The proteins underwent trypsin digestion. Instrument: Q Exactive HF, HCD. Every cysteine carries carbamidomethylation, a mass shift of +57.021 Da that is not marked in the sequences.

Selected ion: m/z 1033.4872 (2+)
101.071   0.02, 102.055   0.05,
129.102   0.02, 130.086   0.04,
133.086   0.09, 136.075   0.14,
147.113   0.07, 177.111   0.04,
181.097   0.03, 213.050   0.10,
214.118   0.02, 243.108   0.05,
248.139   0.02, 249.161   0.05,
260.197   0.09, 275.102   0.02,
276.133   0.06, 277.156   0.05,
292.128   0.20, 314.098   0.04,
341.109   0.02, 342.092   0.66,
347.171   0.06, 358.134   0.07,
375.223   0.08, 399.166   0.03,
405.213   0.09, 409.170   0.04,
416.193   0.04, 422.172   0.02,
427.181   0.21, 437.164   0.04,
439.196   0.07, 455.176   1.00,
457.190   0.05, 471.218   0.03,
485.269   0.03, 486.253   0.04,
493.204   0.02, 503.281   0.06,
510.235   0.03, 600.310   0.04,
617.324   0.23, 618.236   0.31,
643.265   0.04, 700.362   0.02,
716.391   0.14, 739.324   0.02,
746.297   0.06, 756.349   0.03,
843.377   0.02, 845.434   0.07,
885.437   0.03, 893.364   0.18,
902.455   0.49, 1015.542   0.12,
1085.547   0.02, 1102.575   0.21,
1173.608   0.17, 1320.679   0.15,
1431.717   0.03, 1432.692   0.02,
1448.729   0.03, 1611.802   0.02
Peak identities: y1 at 147.113 | y2 at 260.197 | y3 at 375.223 | y4 at 503.281 | y5 at 617.324 | y6 at 716.391 | y7 at 845.434 | y8 at 902.455 | y9 at 1015.542 | y10 at 1102.575 | y11 at 1173.608 | y12 at 1320.679 | y13 at 1448.729 | y14 at 1611.802 | b2 at 213.050 | b3 at 342.092 | b4 at 455.176 | b5 at 618.236 | b6 at 746.297 | b7 at 893.364 | y1-H2O at 129.102 | y1-NH3 at 130.086 | y4-H2O at 485.269 | y4-NH3 at 486.253 | y8-NH3 at 885.437 | y10-NH3 at 1085.547 | y13-NH3 at 1431.717 | b4-H2O at 437.164 | a3 at 314.098 | a4 at 427.181 | VN internal at 214.118 | NQ internal at 243.108 | QF-CO internal at 248.139 | IY-CO internal at 249.161 | QF internal at 276.133 | IY internal at 277.156 | YQ internal at 292.128 | QFA internal at 347.171 | NQD internal at 358.134 | IYQ internal at 405.213 | YQF internal at 439.196 | EVNQ internal at 471.218 | YQFA internal at 510.235 | immonium Q at 101.071 | immonium E at 102.055 | immonium Y at 136.075
Ranked matches: {"DN(-nh3)EIYQFASIGEVNQDLK": 0.75}